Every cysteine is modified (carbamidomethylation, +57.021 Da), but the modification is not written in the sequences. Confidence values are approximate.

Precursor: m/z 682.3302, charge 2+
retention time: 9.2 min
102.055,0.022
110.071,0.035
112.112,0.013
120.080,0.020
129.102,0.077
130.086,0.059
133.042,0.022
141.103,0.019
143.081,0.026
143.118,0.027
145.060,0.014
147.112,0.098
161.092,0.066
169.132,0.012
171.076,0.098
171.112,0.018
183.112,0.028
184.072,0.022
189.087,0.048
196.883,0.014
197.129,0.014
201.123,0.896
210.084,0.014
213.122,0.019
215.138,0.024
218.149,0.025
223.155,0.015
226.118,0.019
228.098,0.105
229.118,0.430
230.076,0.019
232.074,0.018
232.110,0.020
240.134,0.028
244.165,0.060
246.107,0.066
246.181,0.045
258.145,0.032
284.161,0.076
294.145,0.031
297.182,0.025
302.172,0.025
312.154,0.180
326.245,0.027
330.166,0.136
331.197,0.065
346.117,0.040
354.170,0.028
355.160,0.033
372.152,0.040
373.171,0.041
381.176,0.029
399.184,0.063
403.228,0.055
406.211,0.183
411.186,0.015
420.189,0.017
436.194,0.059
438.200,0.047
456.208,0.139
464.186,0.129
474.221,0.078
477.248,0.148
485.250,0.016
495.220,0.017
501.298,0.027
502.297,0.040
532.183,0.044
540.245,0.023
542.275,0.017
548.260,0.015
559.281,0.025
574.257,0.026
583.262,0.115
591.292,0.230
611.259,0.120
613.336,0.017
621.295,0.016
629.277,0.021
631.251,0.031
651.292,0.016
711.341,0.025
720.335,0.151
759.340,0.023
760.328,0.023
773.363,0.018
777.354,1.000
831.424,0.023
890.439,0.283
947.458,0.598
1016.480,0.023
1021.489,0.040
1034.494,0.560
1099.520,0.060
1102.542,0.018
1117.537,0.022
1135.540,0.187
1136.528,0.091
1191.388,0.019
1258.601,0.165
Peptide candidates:
#1 DLTSGLGENACVK (prob. 0.99)
Formula: C55H94N16O22S
Calculated mass: 1362.6449 Da
Precursor mass error: +0.7 ppm
Share of listed intensity explained: 75%
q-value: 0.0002
Order not fixed by the main ion series: D1-L2
What each peak is:
mz,ion
147.112,y1
246.181,y2
406.211,y3
477.248,y4
591.292,y5
720.335,y6
777.354,y7
890.439,y8
947.458,y9
1034.494,y10
1135.540,y11
229.118,b2
330.166,b3
474.221,b5
773.363,b8
129.102,y1-H2O
130.086,y1-NH3
759.340,y7-H2O
760.328,y7-NH3
1016.480,y10-H2O
1117.537,y11-H2O
312.154,b3-H2O
399.184,b4-H2O
456.208,b5-H2O
201.123,a2
302.172,a3
143.118,GL-CO internal
145.060,SG internal
161.092,TS-CO internal
171.076,TS-H2O internal
171.112,GL internal
189.087,TS internal
197.129,LT-H2O internal
215.138,LT internal
228.098,TSG-H2O internal
232.074,AC internal
240.134,SGL-H2O internal
246.107,TSG internal
258.145,SGL internal
346.117,NAC internal
372.152,GENA internal
102.055,immonium E
133.042,immonium C(cam)

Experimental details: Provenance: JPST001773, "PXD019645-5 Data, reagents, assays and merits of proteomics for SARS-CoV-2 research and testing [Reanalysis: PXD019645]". Digestion protease: trypsin. The peptides were measured on Orbitrap Fusion Lumos.